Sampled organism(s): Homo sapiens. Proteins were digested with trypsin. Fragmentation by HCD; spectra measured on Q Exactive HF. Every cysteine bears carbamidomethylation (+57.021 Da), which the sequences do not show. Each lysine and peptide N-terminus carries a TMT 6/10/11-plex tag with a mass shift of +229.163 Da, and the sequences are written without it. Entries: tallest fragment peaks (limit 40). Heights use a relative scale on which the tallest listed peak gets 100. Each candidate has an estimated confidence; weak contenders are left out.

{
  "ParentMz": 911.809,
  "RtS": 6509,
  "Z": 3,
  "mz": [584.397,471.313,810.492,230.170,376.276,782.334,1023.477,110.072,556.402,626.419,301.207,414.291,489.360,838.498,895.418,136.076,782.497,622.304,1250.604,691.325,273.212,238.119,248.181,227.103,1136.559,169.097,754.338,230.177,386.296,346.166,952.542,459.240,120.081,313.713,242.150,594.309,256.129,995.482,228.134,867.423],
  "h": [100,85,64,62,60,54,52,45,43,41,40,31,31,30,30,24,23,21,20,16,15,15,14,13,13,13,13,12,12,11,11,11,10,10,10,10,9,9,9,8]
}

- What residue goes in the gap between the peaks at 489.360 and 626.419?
  Gap 137.059: histidine (H), residue mass 137.059.

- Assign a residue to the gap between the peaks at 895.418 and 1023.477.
  For a gap of 128.059, the match is glutamine (Q), with residue mass 128.059.

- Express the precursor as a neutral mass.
  2732.405 Da, which is the difference m/z − 1.00728 multiplied by 3.

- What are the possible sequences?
  1) DNYCLQINPASYINPDHLK [0.99]

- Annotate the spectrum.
  immonium H 110.07
immonium Y 136.08
internal PA 169.10
internal IN 228.13
intact tag 230.17
internal PAS-H2O 238.12
internal LQ 242.15
internal PAS 256.13
y3^2 313.71
y1 376.28
b2 459.24
y2 489.36
a3 594.31
b3 622.30
y3 626.42
a4 754.34
b4 782.33
y5 838.50
a5 867.42
b5 895.42
y6 952.54
a6 995.48
b6 1023.48
b7 1136.56
b8 1250.60